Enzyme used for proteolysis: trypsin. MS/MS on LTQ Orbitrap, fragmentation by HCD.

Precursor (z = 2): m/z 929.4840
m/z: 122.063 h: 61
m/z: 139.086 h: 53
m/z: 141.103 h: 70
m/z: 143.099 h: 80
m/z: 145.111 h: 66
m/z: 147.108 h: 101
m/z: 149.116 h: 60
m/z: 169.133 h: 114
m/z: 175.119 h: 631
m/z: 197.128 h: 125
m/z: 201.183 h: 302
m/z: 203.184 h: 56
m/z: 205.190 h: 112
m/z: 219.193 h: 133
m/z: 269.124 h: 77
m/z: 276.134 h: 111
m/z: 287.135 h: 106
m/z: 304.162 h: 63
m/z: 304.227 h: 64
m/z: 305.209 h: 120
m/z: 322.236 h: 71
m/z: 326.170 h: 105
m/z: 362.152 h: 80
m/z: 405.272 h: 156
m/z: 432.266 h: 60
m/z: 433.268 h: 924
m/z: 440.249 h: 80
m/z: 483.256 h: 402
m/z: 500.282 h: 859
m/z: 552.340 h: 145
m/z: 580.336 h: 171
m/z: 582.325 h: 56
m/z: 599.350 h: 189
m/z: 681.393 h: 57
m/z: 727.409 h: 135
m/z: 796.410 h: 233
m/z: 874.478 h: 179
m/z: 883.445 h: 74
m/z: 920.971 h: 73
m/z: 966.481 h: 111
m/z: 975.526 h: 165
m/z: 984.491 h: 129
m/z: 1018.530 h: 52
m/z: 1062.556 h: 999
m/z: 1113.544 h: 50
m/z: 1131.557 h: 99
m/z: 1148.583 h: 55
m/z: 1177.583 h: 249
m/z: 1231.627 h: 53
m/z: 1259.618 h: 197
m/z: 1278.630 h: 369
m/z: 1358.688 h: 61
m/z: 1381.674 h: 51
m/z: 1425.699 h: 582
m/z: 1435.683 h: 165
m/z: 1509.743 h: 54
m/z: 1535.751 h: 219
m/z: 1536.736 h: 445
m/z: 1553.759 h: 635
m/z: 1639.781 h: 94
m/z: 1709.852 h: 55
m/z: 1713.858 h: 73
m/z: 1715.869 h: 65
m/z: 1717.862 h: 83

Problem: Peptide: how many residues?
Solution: Length: 13 residues.

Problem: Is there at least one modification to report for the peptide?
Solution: Yes, modified as follows: an iTRAQ 8-plex tag on the N-terminus and deamidation on Q12.

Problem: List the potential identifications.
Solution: [iTRAQ8plex]-QFTDSTFQVPVQ[Deamidated]R, probability 0.99

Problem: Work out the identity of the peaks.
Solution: y9 = 1062.556, b1 = 433.268, y4 = 500.282, y1 = 175.119, y12 = 1425.699, y4-NH3 = 483.256, y11 = 1278.630, y10 = 1177.583, b4 = 796.410, b8 = 1259.618, y5 = 599.350, y7 = 874.478, b2 = 580.336, y8 = 975.526, a1 = 405.272, a2 = 552.340, y6 = 727.409, b6 = 984.491, VP internal = 197.128, VP-CO internal = 169.133, FQ internal = 276.134, b6-H2O = 966.481, y2-NH3 = 287.135, PVQ[Deamidated] internal = 326.170, b7 = 1131.557, b5 = 883.445, prec-NH3^2+ = 920.971, y2 = 304.162, b9 = 1358.688, b3 = 681.393, y5-NH3 = 582.325, a8 = 1231.627, b7-H2O = 1113.544

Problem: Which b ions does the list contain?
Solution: b1, b2, b3, b4, b5, b6, b7, b8 and b9.

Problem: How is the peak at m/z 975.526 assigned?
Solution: The ion y8 gives the peak at m/z 975.526; it corresponds to the last 8 residues (TFQVPVQR), charge 1+.